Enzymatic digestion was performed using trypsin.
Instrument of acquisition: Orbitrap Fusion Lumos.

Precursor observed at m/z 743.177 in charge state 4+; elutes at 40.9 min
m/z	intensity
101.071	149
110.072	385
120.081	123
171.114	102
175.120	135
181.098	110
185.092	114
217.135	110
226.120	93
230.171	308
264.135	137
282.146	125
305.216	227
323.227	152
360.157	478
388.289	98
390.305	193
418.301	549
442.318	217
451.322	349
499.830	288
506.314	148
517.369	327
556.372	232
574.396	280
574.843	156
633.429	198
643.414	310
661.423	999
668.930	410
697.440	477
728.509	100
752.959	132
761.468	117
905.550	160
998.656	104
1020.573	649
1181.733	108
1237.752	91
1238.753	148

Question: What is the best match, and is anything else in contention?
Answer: (tmtpro)-IVGSPFDPTTEQGPQIDK(tmtpro)K(tmtpro)
Probability correct: 99%
Alternative assignments: none

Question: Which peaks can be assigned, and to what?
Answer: 661.423 [b4]; 1020.573 [b7]; 418.301 [b1]; 360.157 [int. PFD]; 697.440 [y7^2]; 668.930 [y6^2]; 451.322 [y1]; 517.369 [b2]; 643.414 [b4-H2O]; 499.830 [y3^2]; 574.396 [b3]; 556.372 [y4^2]; 305.216 [intact tag]; 442.318 [y2^2]; 633.429 [a4]; 390.305 [a1]; 905.550 [b6]; 101.071 [Imm-Q]; 752.959 [y8-NH3^2]; 120.081 [Imm-F]; 761.468 [y8^2]; 185.092 [int. SP]; 998.656 [y3]; 226.120 [int. PQ]

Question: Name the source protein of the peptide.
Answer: Retinal dehydrogenase 2 (Aldh1a2, Q62148), residues 348 to 366.

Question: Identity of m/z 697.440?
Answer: The ion observed at m/z 697.440 is y7^2. It represents the last 7 residues (GPQIDKK), charge 2+.